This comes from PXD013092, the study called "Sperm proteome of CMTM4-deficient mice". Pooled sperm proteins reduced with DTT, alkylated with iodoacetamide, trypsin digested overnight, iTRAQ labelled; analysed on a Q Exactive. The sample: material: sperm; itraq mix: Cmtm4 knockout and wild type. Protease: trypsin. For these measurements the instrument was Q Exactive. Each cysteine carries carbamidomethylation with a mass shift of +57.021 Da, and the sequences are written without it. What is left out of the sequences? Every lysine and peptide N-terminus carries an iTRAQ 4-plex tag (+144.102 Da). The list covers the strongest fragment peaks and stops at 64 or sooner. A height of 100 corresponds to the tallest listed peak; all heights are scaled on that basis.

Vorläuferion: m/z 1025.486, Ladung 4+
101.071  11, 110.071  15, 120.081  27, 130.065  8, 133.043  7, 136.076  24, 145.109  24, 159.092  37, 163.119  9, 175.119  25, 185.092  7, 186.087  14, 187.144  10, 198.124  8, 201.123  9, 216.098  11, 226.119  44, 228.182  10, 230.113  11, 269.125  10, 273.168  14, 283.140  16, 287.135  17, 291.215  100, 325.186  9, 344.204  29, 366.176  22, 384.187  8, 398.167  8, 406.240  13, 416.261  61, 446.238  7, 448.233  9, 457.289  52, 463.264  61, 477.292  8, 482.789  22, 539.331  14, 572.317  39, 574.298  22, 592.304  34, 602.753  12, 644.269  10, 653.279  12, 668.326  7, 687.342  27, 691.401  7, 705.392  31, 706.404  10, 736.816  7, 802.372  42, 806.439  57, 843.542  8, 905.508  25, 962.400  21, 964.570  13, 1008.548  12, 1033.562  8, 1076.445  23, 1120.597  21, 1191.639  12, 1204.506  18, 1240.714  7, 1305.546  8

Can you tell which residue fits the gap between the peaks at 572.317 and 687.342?
The interval measures 115.025 and matches aspartate (D), residue mass 115.027.

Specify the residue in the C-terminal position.
The residue is lysine (K).

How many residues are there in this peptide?
35 residues long.

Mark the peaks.
291.215,y1
406.240,y2
463.264,y3
592.304,y4
705.392,y5
806.439,y6
905.508,y7
1033.562,y8
1120.597,y9
1191.639,y10
273.168,b1
344.204,b2
457.289,b3
572.317,b4
687.342,b5
802.372,b6
962.400,b7
1076.445,b8
1204.506,b9
1305.546,b10
446.238,y3-NH3
574.298,y4-H2O
186.087,int. GQ
198.124,int. PQ-CO
201.123,int. VT
216.098,int. SQ
226.119,int. PQ
230.113,int. QT
269.125,int. QTG-H2O
283.140,int. PQG
287.135,int. QTG
384.187,int. PQGT
101.071,imm Q
120.081,imm F
133.043,imm C(cam)
159.092,imm W
145.109,intact tag

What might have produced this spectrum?
QAIDDDCNQTGQMTAGLLDWPQGTFASQVTLEGDK
Confidence: firm

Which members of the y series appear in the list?
y1, y2, y3, y4, y5, y6, y7, y8, y9 and y10.